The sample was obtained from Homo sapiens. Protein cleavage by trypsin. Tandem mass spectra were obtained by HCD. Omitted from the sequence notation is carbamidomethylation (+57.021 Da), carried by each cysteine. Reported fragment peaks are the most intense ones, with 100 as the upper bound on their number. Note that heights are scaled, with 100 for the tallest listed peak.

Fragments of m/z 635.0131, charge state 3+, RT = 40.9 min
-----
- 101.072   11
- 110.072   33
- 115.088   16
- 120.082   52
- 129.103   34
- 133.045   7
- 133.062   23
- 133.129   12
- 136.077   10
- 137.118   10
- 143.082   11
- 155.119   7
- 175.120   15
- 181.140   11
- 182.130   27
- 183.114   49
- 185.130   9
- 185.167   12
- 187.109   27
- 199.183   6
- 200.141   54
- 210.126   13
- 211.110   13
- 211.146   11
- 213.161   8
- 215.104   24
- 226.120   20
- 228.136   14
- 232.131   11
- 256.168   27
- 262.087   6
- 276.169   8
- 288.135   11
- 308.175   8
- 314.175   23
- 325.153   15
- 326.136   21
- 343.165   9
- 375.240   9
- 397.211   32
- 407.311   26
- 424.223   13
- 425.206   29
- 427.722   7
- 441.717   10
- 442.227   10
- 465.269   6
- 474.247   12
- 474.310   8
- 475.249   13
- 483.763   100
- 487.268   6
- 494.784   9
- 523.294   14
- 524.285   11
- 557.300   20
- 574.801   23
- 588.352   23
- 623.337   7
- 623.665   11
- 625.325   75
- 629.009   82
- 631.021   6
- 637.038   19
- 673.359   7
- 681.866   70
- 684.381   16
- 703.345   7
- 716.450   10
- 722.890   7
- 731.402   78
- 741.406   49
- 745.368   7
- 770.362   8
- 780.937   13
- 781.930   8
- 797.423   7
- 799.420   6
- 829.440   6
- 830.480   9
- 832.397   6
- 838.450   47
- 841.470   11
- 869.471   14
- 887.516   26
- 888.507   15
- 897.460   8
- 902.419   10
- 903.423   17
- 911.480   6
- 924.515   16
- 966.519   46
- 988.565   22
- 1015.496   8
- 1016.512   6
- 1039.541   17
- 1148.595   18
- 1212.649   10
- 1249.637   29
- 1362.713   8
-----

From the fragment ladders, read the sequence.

From precursor m/z 635.0131 and charge 3+, the neutral mass comes to 1902.017 Da.

y series (read from the C-terminus; start 19.018, water plus a proton):
y1 175.120: +156.102 = R
y2 276.169: +101.049 = T
y3 375.240: +99.071 = V
y4 474.310: +99.070 = V
y5 588.352: +114.042 = N
y6 716.450: +128.098 = K
y8 887.516: +171.066 = a gap that may be G + N (this step gives no order)
y9 988.565: +101.049 = T
y10 1148.595: +160.030 = C(+57.02)
y11 1249.637: +101.042 = T
y12 1362.713: +113.076 = L/I
Delta mass, final y ion to intact peptide (MH+): 540.31 = an unread stretch

For the b series, read from the N-terminus and start from a proton (1.007):
b2 228.136: +227.129 = a gap that may be A + R, or L/I + N, or Q + V (this step gives no order)
b3 343.165: +115.029 = D
b 1016.512: +673.347 = an unread stretch

From b 343.165, y 1362.713 and the neutral mass: 198.15 = tentatively V + V

These singly charged ions give only part of the sequence: <227.129>D<198.15>LTCT<171.066>KNVVTR. L stands for leucine or isoleucine, which have the same mass.

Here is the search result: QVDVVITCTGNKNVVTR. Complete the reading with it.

227.129 Da is QV, whose residues add up to 227.127.
198.15 Da is VV, whose residues add up to 198.137.
171.066 Da is GN, whose residues add up to 171.064.
Its calculated mass is 1901.999 Da, and the precursor gives 1902.017.

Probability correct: 99%
What each peak is:
a1: 101.072
imm. C(cam): 133.045
y1: 175.120
int(VI-CO): 185.167
int(VD-CO): 187.109
a2: 200.141
b2-H2O: 210.126
b2-NH3: 211.110
int(VI): 213.161
int(VD): 215.104
b2: 228.136
int(TC): 262.087
y2: 276.169
int(VDV): 314.175
b3-H2O: 325.153
b3-NH3: 326.136
b3: 343.165
y3: 375.240
b4-H2O: 424.223
b4-NH3: 425.206
y4: 474.310
y9²⁺: 494.784
b5-H2O: 523.294
y10²⁺: 574.801
y5: 588.352
y11²⁺: 625.325
p-H2O³⁺: 629.009
y12-NH3²⁺: 673.359
y12²⁺: 681.866
y6: 716.450
y13-NH3²⁺: 722.890
y13²⁺: 731.402
y14²⁺: 780.937
y15-H2O²⁺: 829.440
y15²⁺: 838.450
y8: 887.516
b8-H2O: 897.460
y9: 988.565
b9: 1016.512
y10: 1148.595
y11: 1249.637
y12: 1362.713